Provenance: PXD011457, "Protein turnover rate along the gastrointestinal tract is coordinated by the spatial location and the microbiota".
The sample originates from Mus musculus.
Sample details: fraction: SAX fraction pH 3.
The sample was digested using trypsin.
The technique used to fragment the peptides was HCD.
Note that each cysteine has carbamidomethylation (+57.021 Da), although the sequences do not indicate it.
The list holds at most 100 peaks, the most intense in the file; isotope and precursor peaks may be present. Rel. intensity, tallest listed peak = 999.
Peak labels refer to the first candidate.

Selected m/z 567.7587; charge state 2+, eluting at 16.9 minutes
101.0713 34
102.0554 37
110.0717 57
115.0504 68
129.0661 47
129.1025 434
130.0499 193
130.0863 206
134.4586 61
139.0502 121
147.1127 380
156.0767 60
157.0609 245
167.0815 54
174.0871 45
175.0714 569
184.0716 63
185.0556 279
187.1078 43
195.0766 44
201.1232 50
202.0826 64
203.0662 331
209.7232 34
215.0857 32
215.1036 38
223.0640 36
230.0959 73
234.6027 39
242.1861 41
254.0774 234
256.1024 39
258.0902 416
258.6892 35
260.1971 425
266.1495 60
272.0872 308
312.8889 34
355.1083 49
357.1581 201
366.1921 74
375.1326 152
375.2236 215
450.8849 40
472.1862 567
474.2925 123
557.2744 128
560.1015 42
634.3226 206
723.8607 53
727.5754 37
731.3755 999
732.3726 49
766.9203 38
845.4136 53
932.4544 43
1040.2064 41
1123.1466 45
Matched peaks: 147.1127 y1, 260.1971 y2, 375.2236 y3, 474.2925 y4, 634.3226 y5, 731.3755 y6, 366.1921 y6++, 845.4136 y7, 932.4544 y8, 203.0662 b2, 129.1025 y1-H2O, 130.0863 y1-NH3, 242.1861 y2-H2O, 185.0556 b2-H2O, 272.0872 b3-H2O, 175.0714 a2, 174.0871 internal SN-CO, 184.0716 internal SN-H2O, 187.1078 internal VD-CO, 202.0826 internal SN, 215.1036 internal VD, 230.0959 internal PC-CO, 258.0902 internal PC, 357.1581 internal PCV, 375.1326 internal CVD, 472.1862 internal PCVD, 732.3726 y6 isotope
Candidates:
* DSSNPCVDLK | 0.99
Chemical formula: C45H75N13O19S
Precursor error: +0.5 ppm
Share of listed intensity explained: 75%
Bond coverage: 8 of 9
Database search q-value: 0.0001
Residues whose order the peaks leave open: D1-S2